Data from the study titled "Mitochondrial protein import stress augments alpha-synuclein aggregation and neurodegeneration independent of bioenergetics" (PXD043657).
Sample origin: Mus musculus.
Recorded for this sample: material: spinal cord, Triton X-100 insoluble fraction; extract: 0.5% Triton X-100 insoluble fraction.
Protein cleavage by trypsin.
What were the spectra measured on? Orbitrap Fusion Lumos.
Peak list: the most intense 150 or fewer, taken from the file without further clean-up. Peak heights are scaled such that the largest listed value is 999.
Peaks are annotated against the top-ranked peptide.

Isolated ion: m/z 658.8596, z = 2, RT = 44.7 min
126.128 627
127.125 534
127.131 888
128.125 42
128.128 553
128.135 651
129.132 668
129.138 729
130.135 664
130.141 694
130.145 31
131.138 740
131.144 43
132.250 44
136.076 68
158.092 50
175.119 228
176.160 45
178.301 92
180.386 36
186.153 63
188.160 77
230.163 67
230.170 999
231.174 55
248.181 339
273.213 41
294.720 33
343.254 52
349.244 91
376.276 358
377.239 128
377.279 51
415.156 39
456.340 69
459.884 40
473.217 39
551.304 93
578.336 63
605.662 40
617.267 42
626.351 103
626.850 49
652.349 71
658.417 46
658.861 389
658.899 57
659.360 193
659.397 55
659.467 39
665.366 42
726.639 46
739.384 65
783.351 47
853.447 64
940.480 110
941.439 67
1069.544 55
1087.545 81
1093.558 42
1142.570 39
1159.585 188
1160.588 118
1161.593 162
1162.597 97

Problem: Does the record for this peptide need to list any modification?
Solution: Yes, record a TMT 6/10/11-plex tag on the N-terminus and a TMT 6/10/11-plex tag on K8.

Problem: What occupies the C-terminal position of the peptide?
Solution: Lysine, i.e. K.

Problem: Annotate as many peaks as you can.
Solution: 376.276 (y(1)) | 578.336 (y(3)) | 665.366 (y(4)) | 853.447 (y(6)) | 940.480 (y(7)) | 377.239 (b(1)) | 551.304 (b(3)) | 652.349 (b(4)) | 739.384 (b(5)) | 941.439 (b(7)) | 349.244 (a(1)) | 658.861 (p 2+) | 230.170 (cleaved tag) | 126.128 (reporter ion) | 127.125 (reporter ion) | 127.131 (reporter ion) | 128.125 (reporter ion) | 128.128 (reporter ion) | 128.135 (reporter ion) | 129.132 (reporter ion) | 129.138 (reporter ion) | 130.135 (reporter ion) | 130.141 (reporter ion) | 130.145 (reporter ion) | 131.138 (reporter ion) | 131.144 (reporter ion) | 231.174 (cleaved tag isotope) | 377.279 (y(1) isotope) | 659.360 (p 2+ isotope)

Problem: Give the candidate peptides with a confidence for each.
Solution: (tmt)-FSSTSSDK(tmt)
Confidence: almost certain
Other candidates: none close

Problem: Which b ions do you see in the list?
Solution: b1, b3, b4, b5 and b7.